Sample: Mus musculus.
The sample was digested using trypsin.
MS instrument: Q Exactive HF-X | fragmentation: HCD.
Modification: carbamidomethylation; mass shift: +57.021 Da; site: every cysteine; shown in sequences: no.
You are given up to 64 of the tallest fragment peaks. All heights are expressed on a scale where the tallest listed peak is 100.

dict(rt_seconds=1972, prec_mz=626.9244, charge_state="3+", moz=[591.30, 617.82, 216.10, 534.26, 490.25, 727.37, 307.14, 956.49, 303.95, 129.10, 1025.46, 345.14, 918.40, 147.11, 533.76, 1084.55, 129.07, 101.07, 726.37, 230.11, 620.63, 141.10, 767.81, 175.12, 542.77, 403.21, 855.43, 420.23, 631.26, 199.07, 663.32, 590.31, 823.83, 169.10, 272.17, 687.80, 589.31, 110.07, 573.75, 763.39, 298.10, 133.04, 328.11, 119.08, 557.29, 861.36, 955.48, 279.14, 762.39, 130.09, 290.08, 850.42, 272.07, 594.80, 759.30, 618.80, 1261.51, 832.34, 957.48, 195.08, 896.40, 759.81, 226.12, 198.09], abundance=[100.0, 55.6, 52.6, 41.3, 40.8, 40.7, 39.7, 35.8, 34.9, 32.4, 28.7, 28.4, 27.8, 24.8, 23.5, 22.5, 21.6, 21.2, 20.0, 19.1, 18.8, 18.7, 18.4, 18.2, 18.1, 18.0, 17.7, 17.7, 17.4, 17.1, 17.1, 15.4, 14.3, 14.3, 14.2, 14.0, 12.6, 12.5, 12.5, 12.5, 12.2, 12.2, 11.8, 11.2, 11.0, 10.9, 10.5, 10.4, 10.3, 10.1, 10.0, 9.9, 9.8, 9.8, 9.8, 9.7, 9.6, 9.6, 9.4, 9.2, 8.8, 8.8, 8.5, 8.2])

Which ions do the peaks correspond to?
147.11 (y1 +K); 307.14 (y2 +C); 420.23 (y3 +I); 557.29 (y4 +H); 279.14 (y4^2); 861.36 (y7 +GCS); 918.40 (y8 +G); 573.75 (y10^2 +NN); 1261.51 (y11 +D); 631.26 (y11^2); 687.80 (y12^2 +L); 767.81 (y13^2 +C); 832.34 (y14^2 +E); 216.10 (b2 +TN); 345.14 (b3 +E); 129.10 (y1-H2O); 130.09 (y1-NH3); 759.30 (y13-NH3^2); 823.83 (y14-NH3^2); 198.09 (b2-H2O); 199.07 (b2-NH3); 328.11 (b3-NH3); 110.07 (H immonium); 133.04 (C(cam) immonium)

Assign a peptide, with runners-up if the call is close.
#1 TNECLDNNGGCSHICK (confidence 0.99)

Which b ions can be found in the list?
b2 and b3.

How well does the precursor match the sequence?
The m/z should be 626.9224 in theory, so the error is +3.1 ppm.

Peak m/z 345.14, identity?
The ion observed at m/z 345.14 is b3. It represents the first 3 residues (TNE), charge 1+.

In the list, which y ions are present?
y1, y2, y3, y4, y7, y8, y10, y11, y12, y13 and y14.